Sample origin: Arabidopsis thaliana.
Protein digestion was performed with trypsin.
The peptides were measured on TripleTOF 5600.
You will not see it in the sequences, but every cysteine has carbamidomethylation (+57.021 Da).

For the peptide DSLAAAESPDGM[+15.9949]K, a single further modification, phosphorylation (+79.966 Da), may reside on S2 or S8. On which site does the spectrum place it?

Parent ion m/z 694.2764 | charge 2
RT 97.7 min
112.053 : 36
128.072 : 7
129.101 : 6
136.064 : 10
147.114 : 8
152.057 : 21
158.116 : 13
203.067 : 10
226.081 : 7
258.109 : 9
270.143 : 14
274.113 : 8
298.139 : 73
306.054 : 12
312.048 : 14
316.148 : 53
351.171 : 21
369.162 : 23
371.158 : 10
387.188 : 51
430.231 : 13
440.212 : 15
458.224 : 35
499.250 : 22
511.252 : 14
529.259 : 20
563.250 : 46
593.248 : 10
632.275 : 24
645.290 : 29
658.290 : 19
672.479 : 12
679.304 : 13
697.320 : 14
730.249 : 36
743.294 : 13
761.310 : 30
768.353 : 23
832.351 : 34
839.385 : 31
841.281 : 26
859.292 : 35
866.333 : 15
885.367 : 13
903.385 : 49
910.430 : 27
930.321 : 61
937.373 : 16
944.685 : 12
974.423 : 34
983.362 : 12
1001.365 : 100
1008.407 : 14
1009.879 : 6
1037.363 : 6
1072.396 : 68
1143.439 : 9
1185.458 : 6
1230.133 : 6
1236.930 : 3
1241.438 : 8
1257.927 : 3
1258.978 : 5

The modified site is S8, giving DSLAAAES[+79.9663]PDGM[+15.9949]K. The fragment evidence, y8 at 930.321, y9 at 1001.365 and y10 at 1072.396, agrees with S8 but not with S2.

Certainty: 99%
Fragment matches: {"y1 +K": 147.114, "y3 +GM[+15.9949]": 351.171, "y5 +PD": 563.250, "y6 +S[+79.9663]": 730.249, "y7 +E": 859.292, "y8 +A": 930.321, "y9 +A": 1001.365, "y10 +A": 1072.396, "y11 2+ +L": 593.248, "b2 +DS": 203.067, "b3 +L": 316.148, "b4 +A": 387.188, "b5 +A": 458.224, "b6 +A": 529.259, "b12": 1241.438, "y1-H2O": 129.101, "y5-CH4SO": 499.250, "y6-H3PO4": 632.275, "y7-H3PO4": 761.310, "y7-H2O": 841.281, "y8-H3PO4": 832.351, "y8-CH4SO": 866.333, "y9-H3PO4": 903.385, "y9-CH4SO": 937.373, "y9-H2O": 983.362, "y10-H3PO4": 974.423, "y10-CH4SO": 1008.407, "b3-H2O": 298.139, "b5-H2O": 440.212, "b6-H2O": 511.252, "a5": 430.231, "precursor-H3PO4 2+": 645.290}